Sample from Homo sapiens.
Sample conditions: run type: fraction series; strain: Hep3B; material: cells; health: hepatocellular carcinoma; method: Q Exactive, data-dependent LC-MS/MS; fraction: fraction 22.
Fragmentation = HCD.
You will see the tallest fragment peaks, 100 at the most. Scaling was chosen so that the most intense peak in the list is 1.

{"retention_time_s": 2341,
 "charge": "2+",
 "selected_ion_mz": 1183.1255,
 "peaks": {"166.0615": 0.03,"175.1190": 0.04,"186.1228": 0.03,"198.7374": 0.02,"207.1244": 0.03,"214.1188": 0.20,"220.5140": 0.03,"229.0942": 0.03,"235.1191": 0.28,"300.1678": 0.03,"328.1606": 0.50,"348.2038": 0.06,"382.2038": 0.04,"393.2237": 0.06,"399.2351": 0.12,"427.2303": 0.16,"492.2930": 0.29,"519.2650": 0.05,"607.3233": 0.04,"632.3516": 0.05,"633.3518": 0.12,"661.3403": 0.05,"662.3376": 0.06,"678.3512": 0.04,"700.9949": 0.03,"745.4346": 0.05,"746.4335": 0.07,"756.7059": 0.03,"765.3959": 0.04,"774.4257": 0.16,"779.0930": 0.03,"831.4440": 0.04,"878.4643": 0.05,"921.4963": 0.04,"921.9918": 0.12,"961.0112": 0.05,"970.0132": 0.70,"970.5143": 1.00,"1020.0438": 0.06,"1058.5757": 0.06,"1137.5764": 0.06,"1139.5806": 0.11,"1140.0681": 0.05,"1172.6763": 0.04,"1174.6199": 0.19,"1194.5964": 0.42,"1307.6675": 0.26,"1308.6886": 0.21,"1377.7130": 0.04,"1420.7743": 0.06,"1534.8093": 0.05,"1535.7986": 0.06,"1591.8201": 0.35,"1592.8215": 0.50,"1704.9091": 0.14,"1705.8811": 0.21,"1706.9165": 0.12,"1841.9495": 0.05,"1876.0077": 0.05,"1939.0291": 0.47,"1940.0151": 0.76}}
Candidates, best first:
  VNNVPHLGNIIGC(cam)VLSADVFAR (0.99)
Molecular formula: C104H169N31O30S
Calculated monoisotopic mass: 2364.2372 Da
Error: -0.3 ppm
Bonds covered: 18 of 21
Measured neutral mass: 2364.236 Da
Residues whose order the peaks leave open: V1-N2, C13-V14, F20-A21
What each peak is: 970.5143 = y18++ M+1, 970.0132 = y18++, 328.1606 = b3+, 1592.8215 = y15+ M+1, 1939.0291 = y18+, 1194.5964 = y11+, 1591.8201 = y15+, 492.2930 = y4+, 235.1191 = internal-PH, 1307.6675 = y12+, 214.1188 = b2+, 1174.6199 = parent-NH3++, 774.4257 = b7+, 427.2303 = b4+, 1704.9091 = y16+, 399.2351 = a4+, 746.4335 = a7+, 1058.5757 = b10+, 1420.7743 = y13+, 348.2038 = internal-PHL, 1137.5764 = y10+, 393.2237 = y3+, 878.4643 = y8+, 661.3403 = b6+, 1534.8093 = y14+, 961.0112 = y18-H2O++, 1841.9495 = y17+, 632.3516 = internal-PHLGNI, 519.2650 = internal-PHLGN, 765.3959 = y7+, 175.1190 = y1+, 921.4963 = y17++, 831.4440 = b8+, 678.3512 = y6+, 607.3233 = y5+, 300.1678 = a3+, 186.1228 = a2+, 207.1244 = internal-PH-CO, 229.0942 = internal-NN